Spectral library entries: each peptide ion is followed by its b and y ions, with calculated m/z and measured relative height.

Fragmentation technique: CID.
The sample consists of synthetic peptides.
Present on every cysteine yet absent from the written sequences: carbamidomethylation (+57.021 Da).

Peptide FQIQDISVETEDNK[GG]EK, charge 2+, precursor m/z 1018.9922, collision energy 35
389.218 6 b(3)
517.277 4 b(4)
518.293 6 y(3)
632.336 34 y(4)
703.344 2 y(11)++
745.388 14 b(6)
747.363 19 y(5)
760.857 2 y(12)++
824.887 4 y(13)++
832.420 6 b(7)
876.406 16 y(6)
881.429 31 y(14)++
931.488 8 b(8)
945.939 2 b(15)++
977.453 40 y(7)
1060.531 6 b(9)
1106.496 64 y(8)
1161.579 2 b(10)
1205.564 27 y(9)
1290.621 2 b(11)
1292.596 100 y(10)
1405.648 25 b(12)
1519.691 2 b(13)
1520.708 21 y(12)
1648.766 10 y(13)
1761.829 8 b(14)
1890.872 1 b(15)

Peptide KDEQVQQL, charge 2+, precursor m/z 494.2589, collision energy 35
244.129 5 b(2)
251.119 2 b(4)++
260.160 32 y(2)
300.653 3 b(5)++
364.682 16 b(6)++
373.172 14 b(3)
388.219 38 y(3)
428.712 84 b(7)++
487.287 7 y(4)
501.230 10 b(4)
600.299 100 b(5)
615.346 9 y(5)
728.357 74 b(6)
744.389 5 y(6)
856.416 33 b(7)
859.416 9 y(7)

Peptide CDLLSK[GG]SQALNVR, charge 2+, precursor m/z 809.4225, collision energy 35
274.187 3 y(2)
276.065 11 b(2)
350.709 1 y(6)++
388.230 29 y(3)
389.149 50 b(3)
394.225 4 y(7)++
416.205 7 b(6)++
459.721 4 b(7)++
501.314 25 y(4)
502.233 19 b(4)
515.294 7 y(8)++
523.750 2 b(8)++
558.810 11 y(9)++
572.352 33 y(5)
589.265 10 b(5)
615.352 13 y(10)++
615.811 9 b(10)++
671.894 34 y(11)++
700.410 23 y(6)
722.367 8 b(12)++
729.407 14 y(12)++
787.442 100 y(7)
831.403 12 b(6)
918.435 10 b(7)
1029.580 29 y(8)
1046.494 10 b(8)
1116.612 71 y(9)
1117.531 40 b(9)
1229.696 14 y(10)
1230.615 31 b(10)
1342.780 4 y(11)
1344.658 7 b(11)
1443.726 11 b(12)

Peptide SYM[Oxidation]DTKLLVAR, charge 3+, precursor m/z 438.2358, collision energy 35
173.116 3 y(3)++
175.119 2 y(1)
229.658 7 y(4)++
246.156 7 y(2)
251.103 12 b(2)
286.200 6 y(5)++
345.224 53 y(3)
350.247 5 y(6)++
371.657 9 b(6)++
398.138 5 b(3)
400.771 74 y(7)++
428.199 43 b(7)++
458.309 31 y(4)
484.742 20 b(8)++
513.165 23 b(4)
531.802 100 y(9)++
534.276 6 b(9)++
571.393 17 y(5)
613.334 10 y(10)++
614.213 10 b(5)
742.308 5 b(6)
855.392 11 b(7)
968.476 1 b(8)

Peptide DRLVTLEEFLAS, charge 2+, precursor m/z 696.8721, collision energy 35
272.135 1 b(2)
437.239 2 y(4)
484.288 5 b(4)
552.290 12 b(9)++
566.282 3 y(5)
585.336 5 b(5)
608.832 38 b(10)++
644.351 100 b(11)++
808.409 1 y(7)
827.462 6 b(7)
909.456 4 y(8)
956.505 7 b(8)
1103.573 10 b(9)
1216.657 11 b(10)

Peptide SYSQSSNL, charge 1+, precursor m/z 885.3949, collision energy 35
251.103 4 b(2)
333.177 3 y(3)
338.135 8 b(3)
420.209 13 y(4)
466.193 29 b(4)
548.267 24 y(5)
553.225 35 b(5)
635.299 100 y(6)
640.257 39 b(6)
754.300 75 b(7)

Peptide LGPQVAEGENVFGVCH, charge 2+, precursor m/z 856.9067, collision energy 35
268.166 1 b(3)
316.107 18 y(2)
396.224 11 b(4)
415.176 6 y(3)
472.197 37 y(4)
481.213 1 y(8)++
495.293 23 b(5)
509.724 3 y(9)++
566.330 18 b(6)
574.245 5 y(10)++
609.764 1 y(11)++
619.266 62 y(5)
659.298 5 y(12)++
695.372 20 b(7)
718.334 13 y(6)
723.328 4 y(13)++
752.394 18 b(8)
771.854 65 y(14)++
800.365 20 y(15)++
832.377 30 y(7)
881.436 12 b(9)
961.420 15 y(8)
995.479 31 b(10)
1018.441 79 y(9)
1094.548 31 b(11)
1147.484 52 y(10)
1218.521 100 y(11)
1241.616 30 b(12)
1298.638 5 b(13)
1317.589 21 y(12)
1397.706 17 b(14)
1445.648 3 y(13)
1557.737 6 b(15)

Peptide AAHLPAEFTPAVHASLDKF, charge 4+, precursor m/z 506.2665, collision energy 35
166.086 8 y(1)
245.642 2 b(5)++
280.140 2 b(3)
281.161 4 b(6)++
294.181 3 y(2)
329.847 1 y(9)+++
340.684 7 y(6)++
345.682 11 b(7)++
362.198 31 y(10)+++
393.224 7 b(4)
395.880 16 y(11)+++
409.208 4 y(3)
419.216 21 b(8)++
444.903 19 y(12)+++
448.235 4 b(13)+++
458.748 4 y(8)++
469.740 46 b(9)++
471.914 1 b(14)+++
487.917 19 y(13)+++
490.277 12 b(5)
494.267 10 y(9)++
500.925 3 b(15)+++
522.292 2 y(4)
538.619 7 b(16)+++
542.793 100 y(10)++
553.785 3 b(11)++
561.314 6 b(6)
576.962 3 b(17)+++
581.642 3 y(16)+++
593.317 39 y(11)++
603.319 7 b(12)++
609.324 4 y(5)
619.660 16 b(18)+++
627.328 7 y(17)+++
651.007 3 y(18)+++
666.851 33 y(12)++
671.849 1 b(13)++
680.361 4 y(6)
690.357 15 b(7)
731.372 4 y(13)++
750.883 2 b(15)++
837.425 5 b(8)
938.473 3 b(9)